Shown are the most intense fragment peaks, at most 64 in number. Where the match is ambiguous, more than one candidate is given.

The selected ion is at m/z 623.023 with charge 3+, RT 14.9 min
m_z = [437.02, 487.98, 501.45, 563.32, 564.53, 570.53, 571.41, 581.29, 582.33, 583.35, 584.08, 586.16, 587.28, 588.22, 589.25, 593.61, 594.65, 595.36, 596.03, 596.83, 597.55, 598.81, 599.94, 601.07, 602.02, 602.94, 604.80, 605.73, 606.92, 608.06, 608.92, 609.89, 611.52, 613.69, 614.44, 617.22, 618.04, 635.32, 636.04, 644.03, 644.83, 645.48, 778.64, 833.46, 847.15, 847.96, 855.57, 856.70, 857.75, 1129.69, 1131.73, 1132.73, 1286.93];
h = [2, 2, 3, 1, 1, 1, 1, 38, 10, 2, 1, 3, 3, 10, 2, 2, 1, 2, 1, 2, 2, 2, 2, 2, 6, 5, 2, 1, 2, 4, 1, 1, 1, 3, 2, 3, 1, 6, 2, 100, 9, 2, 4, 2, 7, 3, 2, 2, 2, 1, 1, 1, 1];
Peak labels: 581.29 [y5], 501.45 [b4++], 644.03 [b7++], 778.64 [b10++], 847.15 [b11++], 855.57 [b3-NH3], 617.22 [precursor-H2O+++], 582.33 [y5 isotope]
Best candidate: [TMT6plex]-RK[TMT6plex]EEVADPTAHR, good, 95%
Modifications: a TMT 6/10/11-plex tag on the N-terminus and a TMT 6/10/11-plex tag on K2
Molecular formula: C74[13C]8H137N23[15N]2O24
Theoretical neutral mass: 1866.0477 Da
Backbone bonds with an ion: 4 of 11
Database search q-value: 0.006
Stretches of unproven order: R1-E4, V5-D7, P8-A10

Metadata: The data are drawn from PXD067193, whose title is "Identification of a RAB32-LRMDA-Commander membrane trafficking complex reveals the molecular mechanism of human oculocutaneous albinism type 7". The sample comes from Homo sapiens. Experimental condition: material: GFP-trap pulldown from cultured cells; treatment: GFP-trap pull-down; method: TMT 10plex, high-pH fractionated, SPS-MS3, Proteome Discoverer result file. Proteins were digested with trypsin. Precursors were fragmented using CID. Expect fragment mass errors of up to 0.5 m/z.